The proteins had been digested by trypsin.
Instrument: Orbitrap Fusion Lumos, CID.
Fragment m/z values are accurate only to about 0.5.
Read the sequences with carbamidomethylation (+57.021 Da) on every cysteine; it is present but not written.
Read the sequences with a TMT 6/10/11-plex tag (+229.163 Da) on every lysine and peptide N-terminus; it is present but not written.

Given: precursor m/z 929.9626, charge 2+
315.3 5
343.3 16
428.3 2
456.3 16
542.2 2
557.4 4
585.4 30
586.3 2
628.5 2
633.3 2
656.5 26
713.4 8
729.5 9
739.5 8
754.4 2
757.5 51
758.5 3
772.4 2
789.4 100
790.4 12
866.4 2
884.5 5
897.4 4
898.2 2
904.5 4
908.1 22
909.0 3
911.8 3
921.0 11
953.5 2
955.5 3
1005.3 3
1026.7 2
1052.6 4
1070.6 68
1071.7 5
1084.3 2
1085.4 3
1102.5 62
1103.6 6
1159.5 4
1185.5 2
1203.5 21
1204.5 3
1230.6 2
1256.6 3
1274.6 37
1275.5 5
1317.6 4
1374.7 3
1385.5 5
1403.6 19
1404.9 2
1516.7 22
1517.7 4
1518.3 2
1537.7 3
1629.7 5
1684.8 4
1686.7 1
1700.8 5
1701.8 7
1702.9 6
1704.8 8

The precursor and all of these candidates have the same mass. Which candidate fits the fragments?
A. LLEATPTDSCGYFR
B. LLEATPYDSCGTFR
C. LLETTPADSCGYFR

Answer: A, LLEATPTDSCGYFR. b and y ions matched to peaks: 20 for A, 14 for B and 17 for C.

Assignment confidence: 0.99
Explained peaks:
315.3 a1
343.3 b1
428.3 a2
456.3 b2
557.4 a3
585.4 b3
586.3 b3 M+1
628.5 a4
656.5 b4
729.5 a5
739.5 b5-H2O
757.5 b5
758.5 b5 M+1
772.4 y6-NH3
789.4 y6
790.4 y6 M+1
904.5 y7
921.0 precursor-H2O^2
955.5 b7
1005.3 y8
1052.6 b8-H2O
1070.6 b8
1071.7 b8 M+1
1085.4 y9-NH3
1102.5 y9
1103.6 y9 M+1
1185.5 y10-H2O
1203.5 y10
1204.5 y10 M+1
1256.6 y11-H2O
1274.6 y11
1275.5 y11 M+1
1317.6 b10
1374.7 b11
1385.5 y12-H2O
1403.6 y12
1516.7 y13
1517.7 y13 M+1
1537.7 b12
1684.8 b13